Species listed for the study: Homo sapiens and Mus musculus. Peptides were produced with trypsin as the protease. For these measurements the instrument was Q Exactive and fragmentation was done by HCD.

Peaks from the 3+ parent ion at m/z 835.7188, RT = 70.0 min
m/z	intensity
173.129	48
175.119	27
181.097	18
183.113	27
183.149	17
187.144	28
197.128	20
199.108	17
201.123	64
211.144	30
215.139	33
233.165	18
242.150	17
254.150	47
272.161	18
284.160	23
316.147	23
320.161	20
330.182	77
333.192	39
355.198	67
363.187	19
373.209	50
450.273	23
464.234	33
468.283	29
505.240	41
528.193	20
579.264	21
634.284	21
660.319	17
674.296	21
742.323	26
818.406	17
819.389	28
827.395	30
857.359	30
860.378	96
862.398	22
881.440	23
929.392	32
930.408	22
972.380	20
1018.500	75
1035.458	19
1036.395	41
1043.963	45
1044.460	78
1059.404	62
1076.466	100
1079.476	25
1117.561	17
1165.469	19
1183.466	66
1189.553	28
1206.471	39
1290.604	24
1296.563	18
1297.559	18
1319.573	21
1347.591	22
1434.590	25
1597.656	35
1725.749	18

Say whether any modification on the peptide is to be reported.
No.

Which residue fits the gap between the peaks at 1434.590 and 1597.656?
A residue mass of 163.063, that of tyrosine (Y), matches the observed gap of 163.066.

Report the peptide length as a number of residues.
The peptide has 21 residues.

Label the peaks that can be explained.
ion	m/z
y(3)	363.19
y(4)	464.23
y(5)	579.26
y(6)	742.32
y(7)	857.36
y(8)	972.38
y(9)	1059.40
y(10)	1206.47
y(11)	1319.57
y(12)	1434.59
y(13)	1597.66
y(14)	1725.75
y(17)²⁺	1043.96
y(18)²⁺	1079.48
b(2)	201.12
y(17)-NH3²⁺	1035.46
b(2)-H2O	183.11
b(3)-H2O	330.18
a(2)	173.13
internal-TFA	320.16
y(17)²⁺ 13C	1044.46

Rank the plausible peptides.
VTFAPTYKYDLFSDDYDTSEK - firm

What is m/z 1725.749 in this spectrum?
m/z 1725.749 is y(14): the last 14 residues (KYDLFSDDYDTSEK), charge 1+.

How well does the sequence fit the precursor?
Theoretical m/z = 835.7163, thus error = +3.0 ppm.

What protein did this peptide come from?
Synaptojanin-1 (SYNJ1, O43426, Homo sapiens), residues 778 to 798.